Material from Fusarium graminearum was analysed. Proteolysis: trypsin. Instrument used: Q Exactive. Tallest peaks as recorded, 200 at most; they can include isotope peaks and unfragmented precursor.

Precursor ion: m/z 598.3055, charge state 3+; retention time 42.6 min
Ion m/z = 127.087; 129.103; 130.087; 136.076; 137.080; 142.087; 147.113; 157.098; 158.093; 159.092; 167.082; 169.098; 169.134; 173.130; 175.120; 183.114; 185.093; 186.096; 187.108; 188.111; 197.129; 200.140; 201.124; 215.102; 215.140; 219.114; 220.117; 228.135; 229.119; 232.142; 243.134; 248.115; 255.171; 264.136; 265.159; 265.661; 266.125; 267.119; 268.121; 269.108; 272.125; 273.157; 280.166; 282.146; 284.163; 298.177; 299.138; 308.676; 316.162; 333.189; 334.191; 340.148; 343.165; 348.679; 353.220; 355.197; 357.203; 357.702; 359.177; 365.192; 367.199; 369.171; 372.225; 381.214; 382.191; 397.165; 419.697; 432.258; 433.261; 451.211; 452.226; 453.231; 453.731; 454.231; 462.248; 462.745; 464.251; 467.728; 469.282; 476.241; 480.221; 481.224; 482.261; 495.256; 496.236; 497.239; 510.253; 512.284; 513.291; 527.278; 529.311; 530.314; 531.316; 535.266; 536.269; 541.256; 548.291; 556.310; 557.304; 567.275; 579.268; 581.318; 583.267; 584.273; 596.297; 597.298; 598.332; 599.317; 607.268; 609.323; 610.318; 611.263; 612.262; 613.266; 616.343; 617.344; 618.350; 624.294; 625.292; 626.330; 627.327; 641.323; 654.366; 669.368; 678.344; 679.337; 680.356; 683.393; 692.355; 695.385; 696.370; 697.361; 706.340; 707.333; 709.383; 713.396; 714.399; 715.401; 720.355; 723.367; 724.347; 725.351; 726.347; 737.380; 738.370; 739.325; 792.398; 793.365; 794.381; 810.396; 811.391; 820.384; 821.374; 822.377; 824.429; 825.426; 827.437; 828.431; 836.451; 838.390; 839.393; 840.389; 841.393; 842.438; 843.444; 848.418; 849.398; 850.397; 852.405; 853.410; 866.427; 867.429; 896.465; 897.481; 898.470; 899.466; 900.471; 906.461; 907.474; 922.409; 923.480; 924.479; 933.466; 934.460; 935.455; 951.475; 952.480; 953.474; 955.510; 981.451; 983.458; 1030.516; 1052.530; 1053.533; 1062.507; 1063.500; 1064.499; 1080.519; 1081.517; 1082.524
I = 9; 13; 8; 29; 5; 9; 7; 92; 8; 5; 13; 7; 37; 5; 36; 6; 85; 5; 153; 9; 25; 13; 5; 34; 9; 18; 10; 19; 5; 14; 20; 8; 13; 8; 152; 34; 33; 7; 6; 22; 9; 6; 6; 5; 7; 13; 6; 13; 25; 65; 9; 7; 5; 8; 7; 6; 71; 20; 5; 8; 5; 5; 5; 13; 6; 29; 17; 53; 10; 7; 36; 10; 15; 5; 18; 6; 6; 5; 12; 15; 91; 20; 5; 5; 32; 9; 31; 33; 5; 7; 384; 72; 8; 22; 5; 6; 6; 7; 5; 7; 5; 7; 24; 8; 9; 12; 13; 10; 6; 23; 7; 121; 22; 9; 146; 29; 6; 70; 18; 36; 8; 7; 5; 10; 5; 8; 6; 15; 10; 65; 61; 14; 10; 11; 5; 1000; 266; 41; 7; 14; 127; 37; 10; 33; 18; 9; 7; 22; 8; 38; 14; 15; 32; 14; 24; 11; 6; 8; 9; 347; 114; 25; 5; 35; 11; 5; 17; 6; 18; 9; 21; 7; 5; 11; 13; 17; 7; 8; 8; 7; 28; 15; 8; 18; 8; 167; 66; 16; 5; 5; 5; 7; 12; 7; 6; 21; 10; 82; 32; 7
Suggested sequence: DVGAHMLNLEPSPVTGR
Probability correct: 0.99
PTMs: none
Chemical formula: C76H125N23O25S
Theoretical neutral mass: 1791.8938 Da
Explained intensity: 83%
Neutral mass: 1791.895 Da
Order not shown by the fragments: D1-V2
Peak labels: 129.103 -> internal-VG-CO; 157.098 -> internal-VG; 158.093 -> y1-NH3; 167.082 -> internal-PS-H2O; 169.134 -> internal-PV-CO; 173.130 -> internal-VT-CO; 175.120 -> y1; 183.114 -> internal-VT-H2O; 185.093 -> internal-PS; 186.096 -> internal-PS M+1; 187.108 -> a2; 188.111 -> a2 M+1; 197.129 -> internal-PV; 200.140 -> internal-LN-CO; 201.124 -> internal-VT; 215.102 -> b2; 215.140 -> internal-LE-CO; 228.135 -> internal-LN; 232.142 -> y2; 243.134 -> internal-LE; 264.136 -> internal-PSP-H2O; 265.159 -> y5^2; 265.661 -> y5^2 M+1; 266.125 -> internal-GAH; 269.108 -> internal-HM; 272.125 -> b3; 280.166 -> internal-PVT-H2O; 282.146 -> internal-PSP; 284.163 -> internal-SPV; 298.177 -> internal-PVT; 308.676 -> y6^2; 316.162 -> y3-NH3; 333.189 -> y3; 334.191 -> y3 M+1; 340.148 -> internal-AHM; 343.165 -> b4; 355.197 -> internal-PVTG; 357.203 -> y7^2; 357.702 -> y7^2 M+1; 359.177 -> internal-MLN; 365.192 -> internal-VGAH; 381.214 -> internal-PSPV; 382.191 -> internal-HML; 397.165 -> internal-GAHM; 419.697 -> b8^2; 432.258 -> y4; 433.261 -> y4 M+1; 452.226 -> a5; 453.231 -> internal-AHML; 454.231 -> internal-NLEP; 467.728 -> b9-NH3^2; 476.241 -> b9^2; 480.221 -> b5; 481.224 -> b5 M+1; 482.261 -> internal-PSPVT; 496.236 -> internal-HMLN; 497.239 -> internal-HMLN M+1; 512.284 -> y5-NH3; 513.291 -> y5-NH3 M+1; 529.311 -> y5; 530.314 -> y5 M+1; 531.316 -> y5 M+2; 583.267 -> a6; 584.273 -> a6 M+1; 611.263 -> b6; 612.262 -> b6 M+1; 613.266 -> b6 M+2; 616.343 -> y6; 617.344 -> y6 M+1; 618.350 -> y6 M+2; 624.294 -> b12-NH3^2; 695.385 -> y7-H2O; 696.370 -> y7-NH3; 706.340 -> b7-H2O; 713.396 -> y7; 714.399 -> y7 M+1; 715.401 -> y7 M+2; 724.347 -> b7; 725.351 -> b7 M+1; 810.396 -> a8; 820.384 -> b8-H2O; 824.429 -> y8-H2O; 825.426 -> y8-H2O M+1; 838.390 -> b8; 839.393 -> b8 M+1; 840.389 -> b8 M+2; 841.393 -> b8 M+3; 842.438 -> y8; 843.444 -> y8 M+1; 923.480 -> a9; 924.479 -> a9 M+1; 933.466 -> b9-H2O; 951.475 -> b9; 952.480 -> b9 M+1; 1062.507 -> b10-H2O; 1063.500 -> b10-NH3; 1064.499 -> b10-NH3 M+1; 1080.519 -> b10; 1081.517 -> b10 M+1; 1082.524 -> b10 M+2